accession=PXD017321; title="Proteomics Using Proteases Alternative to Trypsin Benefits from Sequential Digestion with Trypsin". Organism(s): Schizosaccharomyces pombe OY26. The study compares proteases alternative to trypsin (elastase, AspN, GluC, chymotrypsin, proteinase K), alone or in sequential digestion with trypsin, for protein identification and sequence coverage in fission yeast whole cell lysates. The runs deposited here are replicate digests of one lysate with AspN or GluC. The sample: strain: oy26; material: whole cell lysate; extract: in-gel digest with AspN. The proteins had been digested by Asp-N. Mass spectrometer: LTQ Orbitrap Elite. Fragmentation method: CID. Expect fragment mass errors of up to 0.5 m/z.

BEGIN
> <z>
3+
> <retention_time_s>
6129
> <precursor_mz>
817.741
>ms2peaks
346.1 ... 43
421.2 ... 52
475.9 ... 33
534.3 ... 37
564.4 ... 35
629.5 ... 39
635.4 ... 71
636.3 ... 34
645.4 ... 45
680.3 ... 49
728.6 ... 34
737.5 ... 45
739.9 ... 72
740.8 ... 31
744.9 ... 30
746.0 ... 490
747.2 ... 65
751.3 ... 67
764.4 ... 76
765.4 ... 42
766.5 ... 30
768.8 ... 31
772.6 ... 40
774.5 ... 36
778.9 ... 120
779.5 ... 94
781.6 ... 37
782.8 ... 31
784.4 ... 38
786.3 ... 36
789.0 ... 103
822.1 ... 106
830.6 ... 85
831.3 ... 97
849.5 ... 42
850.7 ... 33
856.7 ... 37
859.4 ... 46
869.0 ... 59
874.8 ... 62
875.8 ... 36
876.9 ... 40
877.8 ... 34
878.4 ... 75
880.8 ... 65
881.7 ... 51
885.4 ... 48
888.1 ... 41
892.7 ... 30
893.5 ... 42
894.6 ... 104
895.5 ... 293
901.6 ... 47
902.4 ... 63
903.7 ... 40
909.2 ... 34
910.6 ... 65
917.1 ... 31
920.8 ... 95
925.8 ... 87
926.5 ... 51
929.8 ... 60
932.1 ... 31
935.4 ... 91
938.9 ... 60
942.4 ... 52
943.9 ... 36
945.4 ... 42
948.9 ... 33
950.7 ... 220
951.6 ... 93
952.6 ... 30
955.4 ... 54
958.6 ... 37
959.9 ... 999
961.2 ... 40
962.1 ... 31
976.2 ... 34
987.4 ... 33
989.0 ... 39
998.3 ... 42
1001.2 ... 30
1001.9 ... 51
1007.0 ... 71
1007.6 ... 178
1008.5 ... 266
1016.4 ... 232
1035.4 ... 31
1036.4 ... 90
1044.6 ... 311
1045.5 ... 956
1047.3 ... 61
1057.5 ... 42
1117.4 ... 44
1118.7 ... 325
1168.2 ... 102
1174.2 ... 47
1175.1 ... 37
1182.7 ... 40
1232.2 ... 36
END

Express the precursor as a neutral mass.
M = (m/z − 1.00728) × 3 = 2450.201 Da.

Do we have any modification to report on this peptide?
None to report.

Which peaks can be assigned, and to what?
421.2 → b_4
534.3 → b_5
778.9 → b_22(3+)
779.5 → y_22(3+)
830.6 → y_16(2+)
831.3 → b_8-H2O
895.5 → y_17(2+)
950.7 → y_18-H2O(2+)
959.9 → y_18(2+)
1016.4 → y_19(2+)
1044.6 → y_20(2+)
1057.5 → y_10

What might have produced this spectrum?
* DTFGIEEGLMTTVHATTATQKTV - 0.99